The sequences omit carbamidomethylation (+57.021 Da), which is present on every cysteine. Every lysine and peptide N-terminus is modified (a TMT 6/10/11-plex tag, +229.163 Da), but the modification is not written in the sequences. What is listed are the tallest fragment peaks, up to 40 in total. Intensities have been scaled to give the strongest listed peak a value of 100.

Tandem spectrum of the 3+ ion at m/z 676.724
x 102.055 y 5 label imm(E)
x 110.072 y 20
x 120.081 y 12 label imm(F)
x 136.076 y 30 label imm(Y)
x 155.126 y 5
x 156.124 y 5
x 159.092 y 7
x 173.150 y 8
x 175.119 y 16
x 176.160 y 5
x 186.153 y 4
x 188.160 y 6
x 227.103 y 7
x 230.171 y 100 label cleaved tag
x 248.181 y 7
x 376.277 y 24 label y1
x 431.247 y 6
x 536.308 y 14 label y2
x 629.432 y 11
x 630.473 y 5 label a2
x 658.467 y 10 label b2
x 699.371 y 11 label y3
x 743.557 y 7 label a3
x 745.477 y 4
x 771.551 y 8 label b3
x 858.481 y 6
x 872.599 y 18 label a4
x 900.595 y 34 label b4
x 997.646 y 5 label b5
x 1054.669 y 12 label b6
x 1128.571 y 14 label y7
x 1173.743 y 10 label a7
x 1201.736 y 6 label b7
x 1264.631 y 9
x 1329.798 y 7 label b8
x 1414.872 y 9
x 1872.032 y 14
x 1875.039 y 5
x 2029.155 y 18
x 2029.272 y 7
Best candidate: AKLEPGFQYCK, 99%
Elemental formula: C85[13C]12H153N18[15N]3O23S | Monoisotopic mass: 2027.1483 Da | Matched intensity: 65% | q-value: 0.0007 | Species: Homo sapiens | Measured neutral mass: 2027.150 Da | Stretches of unproven order: A1-K2

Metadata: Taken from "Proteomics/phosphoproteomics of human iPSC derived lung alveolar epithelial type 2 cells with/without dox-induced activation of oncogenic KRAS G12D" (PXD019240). Origin (species): Homo sapiens. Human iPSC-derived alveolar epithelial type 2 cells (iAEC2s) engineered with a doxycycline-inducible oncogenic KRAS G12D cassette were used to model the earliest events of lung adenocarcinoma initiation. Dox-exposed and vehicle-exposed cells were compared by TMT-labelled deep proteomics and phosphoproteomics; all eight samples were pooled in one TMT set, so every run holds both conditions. Recorded for this sample: strain: iPSC line with NKX2-1 GFP and SFTPC tdTomato reporters; material: iPSC-derived alveolar epithelial type 2 cells; genotype: doxycycline-inducible KRAS G12D in AAVS1; extract: whole proteome; tmt mix: doxycycline vs vehicle. Proteolytic enzyme: trypsin. Spectra were acquired on Q Exactive HF-X. The peak lists were processed by MaxQuant, which moves fragments of known charge to their 1+ m/z.